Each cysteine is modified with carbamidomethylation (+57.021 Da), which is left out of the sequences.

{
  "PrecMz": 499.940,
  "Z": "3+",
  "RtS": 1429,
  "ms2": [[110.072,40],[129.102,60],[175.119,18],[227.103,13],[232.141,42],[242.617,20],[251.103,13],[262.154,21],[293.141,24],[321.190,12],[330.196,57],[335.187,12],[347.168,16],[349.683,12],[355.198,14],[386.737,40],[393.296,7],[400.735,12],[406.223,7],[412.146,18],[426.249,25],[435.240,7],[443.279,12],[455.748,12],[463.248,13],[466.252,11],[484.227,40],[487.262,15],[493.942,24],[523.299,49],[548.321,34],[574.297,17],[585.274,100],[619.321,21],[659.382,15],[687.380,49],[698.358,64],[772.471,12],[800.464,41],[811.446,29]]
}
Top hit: (carb)-IKSDSILLTHDGR
P(correct): 99%
Modified residues: carbamylation on the N-terminus | Chemical formula: C63H108N20O22 | Intensity explained: 51% | Protein match: Serine/threonine-protein kinase PAK 4 (PAK4, O96013) | Taxon: Homo sapiens
Fragment assignments:
immonium H	110.07
a1	129.10
y1	175.12
y2	232.14
y4^2	242.62
y5^2	293.14
b6-18^2	335.19
y3	347.17
y6^2	349.68
b3-17	355.20
b7^2	400.74
y7^2	406.22
y4	484.23
parent-18^3	493.94
y5	585.27
y6	698.36
y7	811.45

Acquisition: Biological source: Homo sapiens. The spectra were recorded with HCD fragmentation.